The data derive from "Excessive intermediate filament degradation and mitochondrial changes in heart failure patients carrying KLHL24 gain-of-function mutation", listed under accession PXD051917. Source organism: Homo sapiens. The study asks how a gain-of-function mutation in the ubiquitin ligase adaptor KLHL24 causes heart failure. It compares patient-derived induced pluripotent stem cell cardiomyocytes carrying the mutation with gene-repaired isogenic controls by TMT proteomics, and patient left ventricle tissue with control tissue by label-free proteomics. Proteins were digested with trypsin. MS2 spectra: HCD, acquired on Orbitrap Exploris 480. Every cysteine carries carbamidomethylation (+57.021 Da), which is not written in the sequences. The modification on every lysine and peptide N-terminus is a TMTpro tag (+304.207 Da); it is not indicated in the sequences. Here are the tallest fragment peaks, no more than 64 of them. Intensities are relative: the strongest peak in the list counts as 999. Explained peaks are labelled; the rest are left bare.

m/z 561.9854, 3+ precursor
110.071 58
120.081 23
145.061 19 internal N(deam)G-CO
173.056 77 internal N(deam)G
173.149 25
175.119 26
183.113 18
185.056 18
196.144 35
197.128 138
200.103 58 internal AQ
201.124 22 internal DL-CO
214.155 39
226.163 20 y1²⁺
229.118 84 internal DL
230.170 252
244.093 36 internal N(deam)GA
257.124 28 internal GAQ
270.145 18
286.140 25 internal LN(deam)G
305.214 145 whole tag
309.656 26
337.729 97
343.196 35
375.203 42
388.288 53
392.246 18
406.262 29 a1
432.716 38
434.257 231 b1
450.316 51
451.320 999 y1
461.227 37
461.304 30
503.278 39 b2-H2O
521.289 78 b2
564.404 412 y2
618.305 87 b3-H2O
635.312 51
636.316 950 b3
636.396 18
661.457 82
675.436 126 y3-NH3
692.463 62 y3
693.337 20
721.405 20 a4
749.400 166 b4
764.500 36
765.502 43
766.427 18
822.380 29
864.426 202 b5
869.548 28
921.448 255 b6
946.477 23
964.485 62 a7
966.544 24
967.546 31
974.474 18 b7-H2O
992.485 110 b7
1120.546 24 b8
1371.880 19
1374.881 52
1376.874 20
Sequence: ESDLN(deam)GAQIK
Probability correct: 0.99
Elemental formula: C60[13C]14H124N14[15N]4O25
Precursor error: +0.5 ppm
Cleavages seen: 9 of 9
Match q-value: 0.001
Protein: Lamin-B1 (LMNB1, P20700)
Residues: 125-134
Taxon: Homo sapiens
Residues the ladder does not order: none